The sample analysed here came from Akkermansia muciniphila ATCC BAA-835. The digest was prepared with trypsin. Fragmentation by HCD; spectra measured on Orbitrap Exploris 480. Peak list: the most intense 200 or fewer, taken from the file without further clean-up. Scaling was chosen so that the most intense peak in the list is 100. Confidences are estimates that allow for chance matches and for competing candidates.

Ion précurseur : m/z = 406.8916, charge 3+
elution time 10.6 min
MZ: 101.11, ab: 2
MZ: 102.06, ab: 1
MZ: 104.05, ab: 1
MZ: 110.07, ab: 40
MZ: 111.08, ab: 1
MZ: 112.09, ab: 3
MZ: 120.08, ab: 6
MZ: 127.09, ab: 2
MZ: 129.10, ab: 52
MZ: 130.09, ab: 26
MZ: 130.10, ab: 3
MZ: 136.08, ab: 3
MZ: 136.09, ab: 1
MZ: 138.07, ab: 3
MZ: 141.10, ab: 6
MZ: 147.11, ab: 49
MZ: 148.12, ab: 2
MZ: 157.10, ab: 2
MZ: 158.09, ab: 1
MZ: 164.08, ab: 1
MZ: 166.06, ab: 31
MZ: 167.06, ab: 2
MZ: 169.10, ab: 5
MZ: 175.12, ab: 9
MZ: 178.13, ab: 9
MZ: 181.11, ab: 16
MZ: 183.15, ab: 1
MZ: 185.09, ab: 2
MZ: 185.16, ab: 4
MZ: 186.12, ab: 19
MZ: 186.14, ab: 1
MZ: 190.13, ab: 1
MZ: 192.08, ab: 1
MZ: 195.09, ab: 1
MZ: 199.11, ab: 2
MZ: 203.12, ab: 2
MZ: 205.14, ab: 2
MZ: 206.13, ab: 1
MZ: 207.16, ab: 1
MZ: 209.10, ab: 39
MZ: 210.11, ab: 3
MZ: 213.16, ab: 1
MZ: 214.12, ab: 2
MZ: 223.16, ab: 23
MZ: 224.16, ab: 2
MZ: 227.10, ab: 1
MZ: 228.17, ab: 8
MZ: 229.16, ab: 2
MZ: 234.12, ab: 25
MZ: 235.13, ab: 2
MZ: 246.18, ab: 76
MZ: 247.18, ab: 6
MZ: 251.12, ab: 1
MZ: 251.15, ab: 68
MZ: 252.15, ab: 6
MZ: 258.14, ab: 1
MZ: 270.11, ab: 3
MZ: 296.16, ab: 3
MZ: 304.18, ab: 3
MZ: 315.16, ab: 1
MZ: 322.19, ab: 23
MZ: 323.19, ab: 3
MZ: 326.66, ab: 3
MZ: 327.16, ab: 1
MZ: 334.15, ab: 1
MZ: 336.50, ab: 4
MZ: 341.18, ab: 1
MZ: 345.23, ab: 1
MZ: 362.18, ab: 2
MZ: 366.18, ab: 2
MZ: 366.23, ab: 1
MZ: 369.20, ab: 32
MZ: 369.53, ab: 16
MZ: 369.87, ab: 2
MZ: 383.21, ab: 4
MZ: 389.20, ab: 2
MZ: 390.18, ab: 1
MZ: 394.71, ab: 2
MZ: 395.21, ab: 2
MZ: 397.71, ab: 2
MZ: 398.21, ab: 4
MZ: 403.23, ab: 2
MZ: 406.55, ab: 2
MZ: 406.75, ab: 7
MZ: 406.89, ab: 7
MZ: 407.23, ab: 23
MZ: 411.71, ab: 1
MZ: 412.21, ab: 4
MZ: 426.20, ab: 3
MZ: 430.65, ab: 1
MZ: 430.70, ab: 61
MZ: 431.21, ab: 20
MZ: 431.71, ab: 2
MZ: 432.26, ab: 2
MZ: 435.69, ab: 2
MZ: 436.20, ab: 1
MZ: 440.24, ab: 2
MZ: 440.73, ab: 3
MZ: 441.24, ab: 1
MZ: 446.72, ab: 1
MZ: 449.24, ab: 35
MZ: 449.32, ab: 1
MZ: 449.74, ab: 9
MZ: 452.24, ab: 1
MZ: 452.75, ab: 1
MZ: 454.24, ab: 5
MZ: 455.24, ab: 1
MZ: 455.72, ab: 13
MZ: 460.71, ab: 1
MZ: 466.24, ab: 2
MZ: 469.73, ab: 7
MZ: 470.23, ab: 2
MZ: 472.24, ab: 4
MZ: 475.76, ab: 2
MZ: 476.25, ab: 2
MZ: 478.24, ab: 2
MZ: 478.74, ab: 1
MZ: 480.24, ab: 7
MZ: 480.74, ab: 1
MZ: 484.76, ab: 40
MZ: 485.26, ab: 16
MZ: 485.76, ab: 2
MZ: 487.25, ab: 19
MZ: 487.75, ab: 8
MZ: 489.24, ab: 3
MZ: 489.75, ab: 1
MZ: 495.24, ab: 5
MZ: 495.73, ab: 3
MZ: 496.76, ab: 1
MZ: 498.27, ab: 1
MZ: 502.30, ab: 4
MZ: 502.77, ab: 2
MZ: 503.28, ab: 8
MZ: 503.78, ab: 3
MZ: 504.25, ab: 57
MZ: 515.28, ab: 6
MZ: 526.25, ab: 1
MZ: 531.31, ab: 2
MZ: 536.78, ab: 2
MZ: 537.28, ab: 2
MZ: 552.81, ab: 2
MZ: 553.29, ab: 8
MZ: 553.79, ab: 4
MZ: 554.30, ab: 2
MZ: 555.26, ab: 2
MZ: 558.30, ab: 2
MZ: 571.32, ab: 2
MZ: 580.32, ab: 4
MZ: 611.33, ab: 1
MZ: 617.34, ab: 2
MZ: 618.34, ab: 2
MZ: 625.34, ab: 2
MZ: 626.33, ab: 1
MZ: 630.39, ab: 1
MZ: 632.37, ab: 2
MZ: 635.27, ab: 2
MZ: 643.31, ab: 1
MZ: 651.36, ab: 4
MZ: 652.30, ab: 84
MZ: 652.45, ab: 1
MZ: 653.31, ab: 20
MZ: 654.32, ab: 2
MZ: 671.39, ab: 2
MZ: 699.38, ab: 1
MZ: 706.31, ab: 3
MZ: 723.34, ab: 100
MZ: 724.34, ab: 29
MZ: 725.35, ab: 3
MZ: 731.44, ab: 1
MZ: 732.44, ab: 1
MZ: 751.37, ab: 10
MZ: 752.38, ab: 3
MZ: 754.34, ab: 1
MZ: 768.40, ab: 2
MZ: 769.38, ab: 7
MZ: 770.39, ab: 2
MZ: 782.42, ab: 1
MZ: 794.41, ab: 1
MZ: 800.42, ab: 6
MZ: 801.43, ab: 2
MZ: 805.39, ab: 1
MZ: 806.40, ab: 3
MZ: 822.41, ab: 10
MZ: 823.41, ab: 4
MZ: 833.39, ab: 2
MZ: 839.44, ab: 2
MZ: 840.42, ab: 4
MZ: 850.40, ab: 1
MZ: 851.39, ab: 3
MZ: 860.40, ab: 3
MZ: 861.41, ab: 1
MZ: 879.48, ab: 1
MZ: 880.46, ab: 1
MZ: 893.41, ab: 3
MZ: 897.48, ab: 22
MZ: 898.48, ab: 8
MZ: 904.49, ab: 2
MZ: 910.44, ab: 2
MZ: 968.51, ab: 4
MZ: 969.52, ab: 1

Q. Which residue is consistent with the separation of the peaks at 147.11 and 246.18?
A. The gap equals 99.07 and corresponds to valine (V), which has a residue mass of 99.07.

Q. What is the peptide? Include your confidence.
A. LHAPERPGDVK (0.99)

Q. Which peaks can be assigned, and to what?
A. 101.11 immonium K, 102.06 immonium E, 110.07 immonium H, 111.08 immonium H isotope, 112.09 immonium R-NH3, 129.10 y1-H2O, 130.09 y1-NH3, 130.10 y1-H2O isotope, 147.11 y1, 148.12 y1 isotope, 181.11 y3++, 223.16 a2, 224.16 a2 isotope, 228.17 y2-H2O, 229.16 y2-NH3, 246.18 y2, 247.18 y2 isotope, 251.15 b2, 252.15 b2 isotope, 258.14 y5++, 270.11 internal-PGD, 304.18 b3-H2O, 322.19 b3, 323.19 b3 isotope, 369.20 y10+++, 369.53 y10+++ isotope, 369.87 y10+++ 2nd isotope, 383.21 internal-PER, 406.89 prec+++, 440.24 y8-H2O++, 440.73 y8-NH3++, 449.24 y8++, 449.74 y8++ isotope, 454.24 internal-APER, 455.24 internal-APER isotope, 475.76 y9-H2O++, 476.25 y9-NH3++, 478.24 b9-H2O++, 484.76 y9++, 485.26 y9++ isotope, 485.76 y9++ 2nd isotope, 487.25 b9++, 487.75 b9++ isotope, 515.28 y5, 536.78 b10++, 537.28 internal-PERPG, 553.29 y10++, 553.79 y10++ isotope, 652.30 internal-PERPGD, 653.31 internal-PERPGD isotope, 671.39 y6, 782.42 y7-H2O, 800.42 y7, 801.43 y7 isotope, 897.48 y8, 898.48 y8 isotope, 968.51 y9